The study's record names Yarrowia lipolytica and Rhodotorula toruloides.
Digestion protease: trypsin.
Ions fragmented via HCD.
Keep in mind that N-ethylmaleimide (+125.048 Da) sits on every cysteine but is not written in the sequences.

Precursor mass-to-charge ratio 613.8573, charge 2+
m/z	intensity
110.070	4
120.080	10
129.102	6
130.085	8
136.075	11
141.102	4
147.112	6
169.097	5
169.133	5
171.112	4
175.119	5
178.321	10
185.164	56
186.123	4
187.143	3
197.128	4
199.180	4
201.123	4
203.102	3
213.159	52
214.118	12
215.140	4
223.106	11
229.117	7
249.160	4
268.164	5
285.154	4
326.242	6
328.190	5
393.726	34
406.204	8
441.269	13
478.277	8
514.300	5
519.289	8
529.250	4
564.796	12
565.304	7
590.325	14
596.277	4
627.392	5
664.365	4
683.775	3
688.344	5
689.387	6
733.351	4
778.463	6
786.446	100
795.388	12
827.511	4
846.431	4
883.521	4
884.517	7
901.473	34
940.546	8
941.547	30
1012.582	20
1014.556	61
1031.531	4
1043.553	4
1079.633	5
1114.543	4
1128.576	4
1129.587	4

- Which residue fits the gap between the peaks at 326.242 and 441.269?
  The peaks are 115.027 apart, matching aspartate (D) with residue mass 115.027.

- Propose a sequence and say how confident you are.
  LVLDPVALSSGR
Confidence in the match: confident
Not ruled out: none

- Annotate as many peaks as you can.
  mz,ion
175.119,y(1)
406.204,y(4)
519.289,y(5)
590.325,y(6)
689.387,y(7)
786.446,y(8)
393.726,y(8)^2+
901.473,y(9)
1014.556,y(10)
213.159,b(2)
326.242,b(3)
441.269,b(4)
185.164,a(2)
169.133,int PV-CO
171.112,int VA
197.128,int PV
201.123,int LS
229.117,int LD
268.164,int PVA

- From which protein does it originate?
  Ribosomal protein S9/S16-domain containing protein (FGENESH: predicted gene_3.396, A0A0K3C8M3, Rhodotorula toruloides), residues 178 to 189.

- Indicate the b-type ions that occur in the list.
  b2, b3 and b4.